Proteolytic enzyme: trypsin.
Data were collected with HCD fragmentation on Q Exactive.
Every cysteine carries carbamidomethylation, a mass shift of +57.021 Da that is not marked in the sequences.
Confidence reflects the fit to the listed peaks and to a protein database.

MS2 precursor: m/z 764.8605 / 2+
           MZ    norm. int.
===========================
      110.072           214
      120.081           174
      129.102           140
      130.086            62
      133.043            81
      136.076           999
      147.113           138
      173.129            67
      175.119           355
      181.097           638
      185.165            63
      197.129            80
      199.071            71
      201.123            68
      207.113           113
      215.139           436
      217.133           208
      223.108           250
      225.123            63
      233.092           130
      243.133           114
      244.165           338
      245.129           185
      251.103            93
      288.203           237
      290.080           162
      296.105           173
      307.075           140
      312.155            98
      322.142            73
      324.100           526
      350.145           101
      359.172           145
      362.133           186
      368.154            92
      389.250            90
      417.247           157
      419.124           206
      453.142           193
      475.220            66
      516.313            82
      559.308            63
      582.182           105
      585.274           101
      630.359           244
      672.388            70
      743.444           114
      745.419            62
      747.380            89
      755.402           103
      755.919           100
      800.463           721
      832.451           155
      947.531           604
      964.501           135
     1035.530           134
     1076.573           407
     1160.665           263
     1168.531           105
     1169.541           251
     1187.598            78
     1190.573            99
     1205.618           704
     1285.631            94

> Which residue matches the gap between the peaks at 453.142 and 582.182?
A residue mass of 129.043, that of glutamate (E), matches the observed gap of 129.040.

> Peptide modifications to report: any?
No modifications to list.

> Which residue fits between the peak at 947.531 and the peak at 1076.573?
Peak-to-peak difference 129.042; matches glutamate (E), residue mass 129.043.

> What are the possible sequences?
1) YCEEFGLNVEIR, probability 99%

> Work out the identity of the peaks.
120.081	immonium F
133.043	immonium C(cam)
136.076	immonium Y
175.119	y1
288.203	y2
290.080	int CE
296.105	a2
324.100	b2
417.247	y3
419.124	int CEE
453.142	b3
516.313	y4
582.182	b4
630.359	y5
743.444	y6
800.463	y7
947.531	y8
1076.573	y9
1187.598	y10-H2O
1205.618	y10
Probably mixed in: EISYAYEILSDPK (2+), giving y1 147.113, b2 243.133, y2 244.165, y5 559.308, y6 672.388, y8 964.501, y9 1035.530, y11 1285.631